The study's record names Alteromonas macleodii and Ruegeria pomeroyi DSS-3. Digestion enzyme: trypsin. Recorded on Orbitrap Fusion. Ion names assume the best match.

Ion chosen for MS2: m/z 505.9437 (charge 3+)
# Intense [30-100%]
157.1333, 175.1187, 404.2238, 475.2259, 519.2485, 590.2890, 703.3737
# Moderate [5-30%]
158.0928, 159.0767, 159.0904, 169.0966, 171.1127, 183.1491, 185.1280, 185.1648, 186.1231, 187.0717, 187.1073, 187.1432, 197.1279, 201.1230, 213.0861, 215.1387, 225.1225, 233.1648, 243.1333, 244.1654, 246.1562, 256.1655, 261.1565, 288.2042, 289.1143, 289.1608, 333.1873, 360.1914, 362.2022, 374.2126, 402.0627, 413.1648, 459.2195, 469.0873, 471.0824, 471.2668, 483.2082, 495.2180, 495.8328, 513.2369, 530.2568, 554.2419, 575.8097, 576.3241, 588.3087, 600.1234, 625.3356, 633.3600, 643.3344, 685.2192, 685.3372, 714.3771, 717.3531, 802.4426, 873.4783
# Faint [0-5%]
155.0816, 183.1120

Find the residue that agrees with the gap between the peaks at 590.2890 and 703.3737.
A gap of 113.0847 fits leucine or isoleucine (L/I), residue mass 113.0841.

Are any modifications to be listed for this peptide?
No, there is none to report.

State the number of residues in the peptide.
16 residues long.

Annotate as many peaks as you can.
590.2890 = y6+ | 519.2485 = y5+ | 404.2238 = y4+ | 703.3737 = y7+ | 175.1187 = y1+ | 157.1333 = int AL-CO | 714.3771 = b8+ | 185.1280 = int AL | 333.1873 = y3+ | 802.4426 = y8+ | 187.0717 = int AD | 158.0928 = y1-NH3+ | 530.2568 = b6+ | 159.0767 = int TG | 171.1127 = int VA | 643.3344 = b7+ | 289.1143 = b3+ | 256.1655 = int AAL | 625.3356 = b7-H2O+ | 873.4783 = y9+ | 459.2195 = b5+

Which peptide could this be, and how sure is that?
SSNVAALAVLADATGR
Confidence: firm
Likely interfering peptide: ELEEAILELGENR/3 at m/z 505.59, with 243.1333 = b2+ | 289.1608 = y2+ | 475.2259 = y4+ | 588.3087 = y5+ | 685.3372 = b6+ | 717.3531 = y6+